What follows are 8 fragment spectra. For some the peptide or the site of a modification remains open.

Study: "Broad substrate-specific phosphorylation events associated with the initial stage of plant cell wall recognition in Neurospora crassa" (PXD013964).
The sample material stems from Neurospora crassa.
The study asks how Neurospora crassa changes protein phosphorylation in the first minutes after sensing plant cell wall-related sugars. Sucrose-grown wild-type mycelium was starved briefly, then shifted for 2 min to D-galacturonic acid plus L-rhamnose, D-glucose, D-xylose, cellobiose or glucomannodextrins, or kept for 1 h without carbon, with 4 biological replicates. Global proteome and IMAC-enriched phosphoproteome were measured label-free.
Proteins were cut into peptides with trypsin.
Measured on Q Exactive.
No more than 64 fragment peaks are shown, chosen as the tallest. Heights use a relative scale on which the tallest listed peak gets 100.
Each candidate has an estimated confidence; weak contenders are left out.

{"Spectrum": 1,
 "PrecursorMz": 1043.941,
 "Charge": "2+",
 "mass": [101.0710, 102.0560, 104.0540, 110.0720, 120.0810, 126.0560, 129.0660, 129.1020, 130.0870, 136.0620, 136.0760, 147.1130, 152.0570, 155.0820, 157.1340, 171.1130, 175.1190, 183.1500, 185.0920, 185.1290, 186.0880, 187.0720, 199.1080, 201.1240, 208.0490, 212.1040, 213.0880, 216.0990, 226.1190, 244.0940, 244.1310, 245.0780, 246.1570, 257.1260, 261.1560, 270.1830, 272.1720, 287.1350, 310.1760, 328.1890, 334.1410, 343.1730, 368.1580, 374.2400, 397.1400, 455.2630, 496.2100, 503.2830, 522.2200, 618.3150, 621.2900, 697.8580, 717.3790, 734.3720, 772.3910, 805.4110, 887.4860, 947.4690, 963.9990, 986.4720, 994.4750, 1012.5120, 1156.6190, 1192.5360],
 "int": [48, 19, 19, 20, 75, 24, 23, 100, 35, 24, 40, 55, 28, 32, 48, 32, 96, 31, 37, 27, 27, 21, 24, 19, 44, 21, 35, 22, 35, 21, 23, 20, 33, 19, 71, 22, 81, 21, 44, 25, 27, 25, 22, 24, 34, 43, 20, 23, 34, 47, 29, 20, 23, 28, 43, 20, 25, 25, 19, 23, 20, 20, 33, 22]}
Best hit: AGQGSGS(ph)EQGMEGLVDEINK as its M+1 isotope 50%; AGQGS(ph)GSEQGMEGLVDEINK as its M+1 isotope 35%
Protein match: Autophagy-related protein 3 (apg-3, Q7SDY2)
Observed mass: 2085.867 Da (M+1 peak)
Marked peaks, taking the likeliest candidate:
- 101.0710: a2
- 102.0560: imm E
- 104.0540: imm M
- 129.0660: b2
- 129.1020: y1-H2O
- 130.0870: y1-NH3
- 147.1130: y1
- 244.1310: y2-NH3
- 257.1260: b3
- 261.1560: y2
- 270.1830: internal-GLV
- 328.1890: internal-LVD
- 374.2400: y3
- 503.2830: y4
- 618.3150: y5
- 717.3790: y6
- 887.4860: y8

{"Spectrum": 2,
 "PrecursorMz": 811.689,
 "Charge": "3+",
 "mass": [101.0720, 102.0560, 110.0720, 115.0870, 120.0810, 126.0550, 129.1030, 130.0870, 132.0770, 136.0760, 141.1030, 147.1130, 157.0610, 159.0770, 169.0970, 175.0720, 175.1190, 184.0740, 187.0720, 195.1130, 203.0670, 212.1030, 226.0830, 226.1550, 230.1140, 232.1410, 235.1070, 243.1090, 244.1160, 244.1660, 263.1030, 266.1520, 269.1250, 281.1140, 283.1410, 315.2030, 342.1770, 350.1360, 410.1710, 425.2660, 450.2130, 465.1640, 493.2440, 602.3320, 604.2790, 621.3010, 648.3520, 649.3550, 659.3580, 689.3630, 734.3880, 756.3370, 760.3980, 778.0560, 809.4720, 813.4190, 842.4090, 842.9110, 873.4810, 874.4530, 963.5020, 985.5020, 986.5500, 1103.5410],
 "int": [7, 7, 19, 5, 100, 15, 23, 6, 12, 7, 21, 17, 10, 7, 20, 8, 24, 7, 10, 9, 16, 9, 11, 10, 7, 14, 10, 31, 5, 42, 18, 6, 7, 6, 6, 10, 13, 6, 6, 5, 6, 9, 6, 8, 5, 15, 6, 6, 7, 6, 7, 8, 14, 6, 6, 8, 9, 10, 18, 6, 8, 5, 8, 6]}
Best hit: SDFDFVPS(ph)HQATQSQGSFAAPK as its M+1 isotope 80%; another sequence or form 20%
Observed mass: 2432.045 Da (M+1 peak)
Marked peaks:
- 101.0720: imm Q
- 110.0720: imm H
- 120.0810: imm F
- 129.1030: y1-H2O
- 130.0870: y1-NH3
- 147.1130: y1
- 175.0720: a2
- 203.0670: b2
- 226.1550: y2-H2O
- 244.1660: y2
- 315.2030: y3
- 350.1360: b3
- 410.1710: internal-FDF
- 465.1640: b4
- 602.3320: y6-H2O
- 659.3580: y7-H2O
- 1103.5410: y11-H2O

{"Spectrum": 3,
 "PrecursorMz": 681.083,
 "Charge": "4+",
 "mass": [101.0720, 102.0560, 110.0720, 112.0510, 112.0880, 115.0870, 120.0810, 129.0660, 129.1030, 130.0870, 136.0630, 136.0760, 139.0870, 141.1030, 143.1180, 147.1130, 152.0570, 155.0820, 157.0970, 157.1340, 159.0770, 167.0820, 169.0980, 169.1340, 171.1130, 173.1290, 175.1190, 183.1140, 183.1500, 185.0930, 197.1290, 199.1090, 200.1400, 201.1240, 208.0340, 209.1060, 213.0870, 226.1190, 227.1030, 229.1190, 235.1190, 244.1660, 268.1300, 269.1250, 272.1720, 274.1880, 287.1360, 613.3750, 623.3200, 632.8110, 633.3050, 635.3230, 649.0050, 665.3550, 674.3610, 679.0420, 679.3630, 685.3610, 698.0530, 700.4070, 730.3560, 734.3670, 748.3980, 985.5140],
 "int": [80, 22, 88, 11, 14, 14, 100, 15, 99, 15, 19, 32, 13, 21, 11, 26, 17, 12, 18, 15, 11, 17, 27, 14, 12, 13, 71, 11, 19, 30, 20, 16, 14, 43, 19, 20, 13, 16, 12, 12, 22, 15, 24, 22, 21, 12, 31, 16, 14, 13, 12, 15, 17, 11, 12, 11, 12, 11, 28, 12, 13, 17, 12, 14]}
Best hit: ASQVPST(ph)PSTTVHPHNASEAQLKPR as its M+1 isotope 40%; ASQVPS(ph)TPSTTVHPHNASEAQLKPR as its M+1 isotope 20%; another sequence or form 40%
Observed mass: 2720.303 Da (M+1 peak)
Marked peaks, taking the likeliest candidate:
- 101.0720: imm Q
- 102.0560: imm E
- 110.0720: imm H
- 112.0880: imm R-NH3
- 159.0770: b2
- 175.1190: y1
- 269.1250: b3-H2O
- 272.1720: y2
- 287.1360: b3
- 623.3200: internal-PSTTVH
- 665.3550: y12-H2O++
- 674.3610: y12++
- 985.5140: y18++

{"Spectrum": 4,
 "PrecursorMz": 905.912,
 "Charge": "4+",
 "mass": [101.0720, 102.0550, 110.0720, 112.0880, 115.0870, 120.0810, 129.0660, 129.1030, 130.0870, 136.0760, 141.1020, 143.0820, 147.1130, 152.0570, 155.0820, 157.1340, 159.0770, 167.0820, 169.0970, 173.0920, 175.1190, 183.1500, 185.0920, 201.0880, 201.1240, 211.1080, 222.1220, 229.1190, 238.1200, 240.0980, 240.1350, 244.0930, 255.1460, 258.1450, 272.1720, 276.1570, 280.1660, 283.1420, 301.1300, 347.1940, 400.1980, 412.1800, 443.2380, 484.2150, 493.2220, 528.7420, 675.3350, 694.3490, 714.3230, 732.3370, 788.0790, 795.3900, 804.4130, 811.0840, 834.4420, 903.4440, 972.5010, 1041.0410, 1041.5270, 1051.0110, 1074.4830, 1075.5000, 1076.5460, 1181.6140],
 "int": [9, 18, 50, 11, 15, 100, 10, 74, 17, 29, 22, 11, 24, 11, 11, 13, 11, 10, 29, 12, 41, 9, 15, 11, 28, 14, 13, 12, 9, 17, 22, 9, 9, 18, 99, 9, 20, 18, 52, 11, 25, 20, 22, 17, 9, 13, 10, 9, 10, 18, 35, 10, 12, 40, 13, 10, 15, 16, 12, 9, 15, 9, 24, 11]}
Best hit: YHVSSTGPSSALESPANEVGASHFGMDHIITS(ph)PR as its M+2 isotope 50%; another sequence or form 50%
Observed mass: 3619.619 Da (M+2 peak)
Marked peaks:
- 102.0550: imm E
- 110.0720: imm H
- 112.0880: imm R-NH3
- 120.0810: imm F
- 136.0760: imm Y
- 175.1190: y1
- 255.1460: y2-NH3
- 272.1720: y2
- 283.1420: internal-PAN
- 301.1300: b2
- 400.1980: b3
- 412.1800: internal-PANE
- 493.2220: b10-H2O++
- 528.7420: b11-H2O++
- 714.3230: b7-H2O
- 732.3370: b7
- 903.4440: y7
- 1074.4830: b11

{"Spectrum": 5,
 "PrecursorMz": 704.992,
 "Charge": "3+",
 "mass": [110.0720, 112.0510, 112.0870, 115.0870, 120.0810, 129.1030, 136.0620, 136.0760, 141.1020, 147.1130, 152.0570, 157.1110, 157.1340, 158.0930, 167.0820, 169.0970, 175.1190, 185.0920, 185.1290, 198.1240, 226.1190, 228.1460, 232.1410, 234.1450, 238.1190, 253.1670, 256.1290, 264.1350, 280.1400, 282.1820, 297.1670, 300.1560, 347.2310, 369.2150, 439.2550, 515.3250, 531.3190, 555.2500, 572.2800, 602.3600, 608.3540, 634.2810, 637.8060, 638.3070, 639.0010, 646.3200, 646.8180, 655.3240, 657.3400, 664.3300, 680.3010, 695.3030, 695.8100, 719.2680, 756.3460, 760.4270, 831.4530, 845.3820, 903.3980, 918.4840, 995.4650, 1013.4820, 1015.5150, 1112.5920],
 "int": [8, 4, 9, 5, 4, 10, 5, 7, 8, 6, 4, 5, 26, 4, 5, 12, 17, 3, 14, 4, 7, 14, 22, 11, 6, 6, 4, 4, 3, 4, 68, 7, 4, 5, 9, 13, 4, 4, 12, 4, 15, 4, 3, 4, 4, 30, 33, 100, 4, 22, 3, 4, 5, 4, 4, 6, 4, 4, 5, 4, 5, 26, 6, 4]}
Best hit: LADAGDHPGS(ph)PPSASASPALSK 99%
Theoretical neutral mass: 2111.9525 Da
Backbone bonds with an ion: 12 of 21
Protein match: MIF4G domain-containing protein (NCU07868, U9WGE0)
Observed mass: 2111.954 Da
Peptide ends: one end was not made by the enzyme
Residues the ladder does not order: L1-A2, A4-H7, P8-S10, S15-A16, P18-A19
Marked peaks:
- 110.0720: imm H
- 129.1030: y1-H2O
- 147.1130: y1
- 157.1340: a2
- 185.1290: b2
- 234.1450: y2
- 300.1560: b3
- 347.2310: y3
- 515.3250: y5
- 602.3600: y6
- 680.3010: b7
- 760.4270: y8
- 831.4530: y9
- 903.3980: b10-H3PO4
- 918.4840: y10
- 1112.5920: y12

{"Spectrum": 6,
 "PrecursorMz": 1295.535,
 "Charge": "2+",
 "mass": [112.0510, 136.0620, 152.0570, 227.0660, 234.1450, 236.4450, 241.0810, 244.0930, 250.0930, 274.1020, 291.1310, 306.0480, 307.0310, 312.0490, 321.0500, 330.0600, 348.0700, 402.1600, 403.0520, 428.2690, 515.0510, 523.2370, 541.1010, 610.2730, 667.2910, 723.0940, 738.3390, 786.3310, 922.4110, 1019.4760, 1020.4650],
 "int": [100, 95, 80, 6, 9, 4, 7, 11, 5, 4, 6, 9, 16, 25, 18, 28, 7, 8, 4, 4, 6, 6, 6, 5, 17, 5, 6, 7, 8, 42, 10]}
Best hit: SADQSTAGDTQIGNGS(ph)PPSAGSSSDSK as its M+1 isotope 80%; another sequence or form 20%
Observed mass: 2589.055 Da (M+1 peak)
Marked peaks:
- 234.1450: y2
- 274.1020: b3
- 402.1600: b4
- 523.2370: y5
- 610.2730: y6
- 667.2910: y7
- 738.3390: y8
- 922.4110: y10
- 1019.4760: y11

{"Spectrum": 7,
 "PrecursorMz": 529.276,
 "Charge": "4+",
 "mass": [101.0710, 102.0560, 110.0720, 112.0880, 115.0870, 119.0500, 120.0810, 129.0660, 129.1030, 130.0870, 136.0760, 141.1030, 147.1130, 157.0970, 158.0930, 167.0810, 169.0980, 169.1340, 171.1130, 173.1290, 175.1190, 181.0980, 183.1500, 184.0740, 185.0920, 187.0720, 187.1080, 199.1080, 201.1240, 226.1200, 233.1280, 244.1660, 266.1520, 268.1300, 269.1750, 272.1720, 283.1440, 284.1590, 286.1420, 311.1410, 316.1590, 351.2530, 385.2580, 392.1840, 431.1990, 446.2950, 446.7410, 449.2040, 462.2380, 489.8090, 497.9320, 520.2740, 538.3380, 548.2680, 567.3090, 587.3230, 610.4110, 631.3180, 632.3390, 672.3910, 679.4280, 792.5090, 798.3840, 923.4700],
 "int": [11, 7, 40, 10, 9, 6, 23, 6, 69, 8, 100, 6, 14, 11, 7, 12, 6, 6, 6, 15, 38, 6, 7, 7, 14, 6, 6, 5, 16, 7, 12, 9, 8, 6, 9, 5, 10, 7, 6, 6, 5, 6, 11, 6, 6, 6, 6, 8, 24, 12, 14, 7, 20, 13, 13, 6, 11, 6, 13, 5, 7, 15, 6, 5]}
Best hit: SPTYVTQYPSVLS(ph)PKPLR as its M+1 isotope 98%
Theoretical neutral mass: 2112.0657 Da
Backbone bonds with an ion: 8 of 17
Protein match: Glycogenin (gnn, V5ILS6)
Observed mass: 2113.075 Da (M+1 peak)
Residues the ladder does not order: S1-P2, T6-Y8, P9-S13, P14-K15, P16-L17
Marked peaks:
- 101.0710: imm Q
- 112.0880: imm R-NH3
- 136.0760: imm Y
- 157.0970: a2
- 158.0930: y1-NH3
- 167.0810: b2-H2O
- 175.1190: y1
- 185.0920: b2
- 266.1520: internal-PSV-H2O
- 268.1300: b3-H2O
- 284.1590: internal-PSV
- 286.1420: b3
- 385.2580: y3
- 431.1990: b4-H2O
- 446.2950: y8-H3PO4++
- 449.2040: b4
- 489.8090: y9-H3PO4++
- 520.2740: a5
- 538.3380: y10-H3PO4++
- 548.2680: b5
- 587.3230: y10++
- 610.4110: y5
- 631.3180: b6-H2O
- 679.4280: y6-H3PO4
- 792.5090: y7-H3PO4

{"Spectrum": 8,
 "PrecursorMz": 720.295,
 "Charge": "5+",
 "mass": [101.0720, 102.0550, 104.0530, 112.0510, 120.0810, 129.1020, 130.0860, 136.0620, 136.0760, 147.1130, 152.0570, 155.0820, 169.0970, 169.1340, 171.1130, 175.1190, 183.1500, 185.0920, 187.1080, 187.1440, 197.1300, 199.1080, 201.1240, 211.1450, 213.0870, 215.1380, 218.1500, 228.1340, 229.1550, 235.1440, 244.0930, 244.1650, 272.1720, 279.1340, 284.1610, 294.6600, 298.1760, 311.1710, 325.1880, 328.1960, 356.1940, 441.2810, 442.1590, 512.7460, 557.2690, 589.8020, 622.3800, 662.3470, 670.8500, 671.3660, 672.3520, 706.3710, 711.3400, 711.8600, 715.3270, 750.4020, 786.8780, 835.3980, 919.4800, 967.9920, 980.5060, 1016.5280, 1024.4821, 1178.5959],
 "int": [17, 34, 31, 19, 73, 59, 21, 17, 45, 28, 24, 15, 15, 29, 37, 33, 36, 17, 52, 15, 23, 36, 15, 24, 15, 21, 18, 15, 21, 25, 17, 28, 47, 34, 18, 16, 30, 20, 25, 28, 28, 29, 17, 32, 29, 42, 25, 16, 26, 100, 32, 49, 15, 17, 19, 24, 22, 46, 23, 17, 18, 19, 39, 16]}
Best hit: LGGAGLPGGDDEEDS(ph)DDDMPPLEGEGEADKAEEAK as its M+2 isotope 60%; another sequence or form 40%
Observed mass: 3596.439 Da (M+2 peak)
Marked peaks:
- 102.0550: imm E
- 104.0530: imm M
- 129.1020: y1-H2O
- 130.0860: y1-NH3
- 147.1130: y1
- 171.1130: b2
- 201.1240: y2-NH3
- 218.1500: y2
- 228.1340: b3
- 328.1960: a5
- 356.1940: b5
- 557.2690: y16+++
- 786.8780: y15++
- 835.3980: y16++